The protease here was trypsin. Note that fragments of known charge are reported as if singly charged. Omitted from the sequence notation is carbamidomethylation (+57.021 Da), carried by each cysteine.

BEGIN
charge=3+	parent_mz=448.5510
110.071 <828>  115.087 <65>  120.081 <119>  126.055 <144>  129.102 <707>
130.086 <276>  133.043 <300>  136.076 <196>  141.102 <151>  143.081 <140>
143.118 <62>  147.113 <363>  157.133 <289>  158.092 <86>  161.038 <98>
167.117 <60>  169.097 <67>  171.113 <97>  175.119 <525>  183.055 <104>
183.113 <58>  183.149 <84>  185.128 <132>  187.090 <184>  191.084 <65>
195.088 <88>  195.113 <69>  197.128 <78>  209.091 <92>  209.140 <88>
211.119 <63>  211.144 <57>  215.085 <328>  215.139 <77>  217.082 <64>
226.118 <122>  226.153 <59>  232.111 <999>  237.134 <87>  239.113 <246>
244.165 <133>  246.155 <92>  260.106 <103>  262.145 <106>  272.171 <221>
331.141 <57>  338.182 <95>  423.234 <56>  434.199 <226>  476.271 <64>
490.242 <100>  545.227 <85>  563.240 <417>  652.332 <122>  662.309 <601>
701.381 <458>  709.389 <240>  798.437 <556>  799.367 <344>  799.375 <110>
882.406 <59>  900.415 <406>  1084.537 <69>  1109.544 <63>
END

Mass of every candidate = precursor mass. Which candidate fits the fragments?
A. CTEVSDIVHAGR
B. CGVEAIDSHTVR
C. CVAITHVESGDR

Option C: CVAITHVESGDR.

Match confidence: firm, 99%
Assigned peaks: 232.111 = a2, 110.071 = H immonium, 662.309 = y6, 175.119 = y1, 563.240 = y5, 900.415 = y8, 799.367 = y7, 133.043 = a1, 157.133 = int(AI-CO), 239.113 = int(TH), 434.199 = y4, 185.128 = int(AI), 260.106 = b2, 171.113 = int(VA), 338.182 = int(THV), 209.091 = y4-NH3++, 209.140 = int(HV-CO), 237.134 = int(HV), 158.092 = y1-NH3, 545.227 = y5-H2O, 197.128 = int(IT-H2O), 215.139 = int(IT), 1084.537 = y10, 217.082 = int(ES), 211.119 = int(TH-CO), 143.118 = int(VA-CO), 882.406 = y8-H2O, 331.141 = b3, 423.234 = int(AITH)